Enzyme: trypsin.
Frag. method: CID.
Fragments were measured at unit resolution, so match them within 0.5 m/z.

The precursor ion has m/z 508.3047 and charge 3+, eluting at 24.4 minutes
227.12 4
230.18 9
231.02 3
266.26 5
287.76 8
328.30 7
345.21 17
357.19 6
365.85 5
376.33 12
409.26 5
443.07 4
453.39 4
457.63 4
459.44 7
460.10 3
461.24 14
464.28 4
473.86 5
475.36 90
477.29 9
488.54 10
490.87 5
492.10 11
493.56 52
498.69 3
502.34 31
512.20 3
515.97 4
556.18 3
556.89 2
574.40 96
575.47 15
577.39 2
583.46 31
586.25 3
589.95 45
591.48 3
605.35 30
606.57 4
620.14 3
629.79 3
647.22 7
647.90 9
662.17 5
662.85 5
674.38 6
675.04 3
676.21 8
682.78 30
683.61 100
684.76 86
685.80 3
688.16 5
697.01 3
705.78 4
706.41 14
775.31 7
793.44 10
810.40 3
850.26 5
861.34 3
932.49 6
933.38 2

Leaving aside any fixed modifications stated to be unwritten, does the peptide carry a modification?
Yes, the peptide is modified: a TMT 6/10/11-plex tag on the N-terminus and a TMT 6/10/11-plex tag on K9.

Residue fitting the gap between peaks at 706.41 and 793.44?
For a gap of 87.03, the match is serine (S), with residue mass 87.03.

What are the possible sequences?
1) (tmt)-DFITSRPTK(tmt) (confidence 99%)

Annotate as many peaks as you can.
345.21: b1; 365.85: y4 2+; 376.33: y1; 409.26: y5 2+; 464.28: a2; 475.36: b6 2+; 477.29: y2; 502.34: precursor-H2O 3+; 574.40: y3; 575.47: y3 isotope; 577.39: a3; 589.95: y8 2+; 605.35: b3; 706.41: b4; 793.44: b5

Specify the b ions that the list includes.
b1, b3, b4, b5 and b6.

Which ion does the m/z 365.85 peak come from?
mz=365.85; ion=y4 2+; description=the last 4 residues (RPTK), charge 2+

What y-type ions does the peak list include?
y1, y2, y3, y4, y5 and y8.